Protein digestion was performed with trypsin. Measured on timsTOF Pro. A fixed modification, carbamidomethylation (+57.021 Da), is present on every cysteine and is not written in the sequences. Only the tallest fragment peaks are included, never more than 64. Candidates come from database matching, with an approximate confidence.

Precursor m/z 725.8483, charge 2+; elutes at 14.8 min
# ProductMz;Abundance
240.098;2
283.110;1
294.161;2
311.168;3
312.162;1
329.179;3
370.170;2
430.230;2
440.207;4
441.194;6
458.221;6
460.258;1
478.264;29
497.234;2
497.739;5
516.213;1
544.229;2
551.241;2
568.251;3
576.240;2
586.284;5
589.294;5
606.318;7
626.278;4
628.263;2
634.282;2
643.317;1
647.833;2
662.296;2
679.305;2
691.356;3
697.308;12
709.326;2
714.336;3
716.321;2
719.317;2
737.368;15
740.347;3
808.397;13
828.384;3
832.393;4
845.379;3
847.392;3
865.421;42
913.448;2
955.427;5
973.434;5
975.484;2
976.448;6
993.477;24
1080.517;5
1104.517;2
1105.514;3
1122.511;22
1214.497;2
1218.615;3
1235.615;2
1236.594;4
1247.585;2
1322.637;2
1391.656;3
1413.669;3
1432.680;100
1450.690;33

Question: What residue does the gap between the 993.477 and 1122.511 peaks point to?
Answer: Difference 129.034, in line with glutamate (E) (residue mass 129.043).

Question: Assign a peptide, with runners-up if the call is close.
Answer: QSLEQGAMQPSFK
Confidence: near certain, 99%

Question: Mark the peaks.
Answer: b3-H2O (311.17); b3 (329.18); a4 (430.23); b4-H2O (440.21); b4-NH3 (441.19); b4 (458.22); y4-H2O (460.26); y4 (478.26); b5 (586.28); y5-NH3 (589.29); y5 (606.32); b6-NH3 (626.28); b7-NH3 (697.31); b7 (714.34); y6 (737.37); y7 (808.40); b8 (845.38); y8 (865.42); b9-H2O (955.43); b9 (973.43); y9-H2O (975.48); y9-NH3 (976.45); y9 (993.48); y10-H2O (1104.52); y10-NH3 (1105.51); y10 (1122.51); y11 (1235.62); y12 (1322.64); prec (1450.69)

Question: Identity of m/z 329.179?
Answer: At m/z 329.179 the ion is b3, which denotes the first 3 residues (QSL), charge 1+.

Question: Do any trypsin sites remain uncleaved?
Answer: Zero missed sites.

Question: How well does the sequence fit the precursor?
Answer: Calculation gives m/z 725.8534, hence an error of -7.0 ppm.

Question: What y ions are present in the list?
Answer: y4, y5, y6, y7, y8, y9, y10, y11 and y12.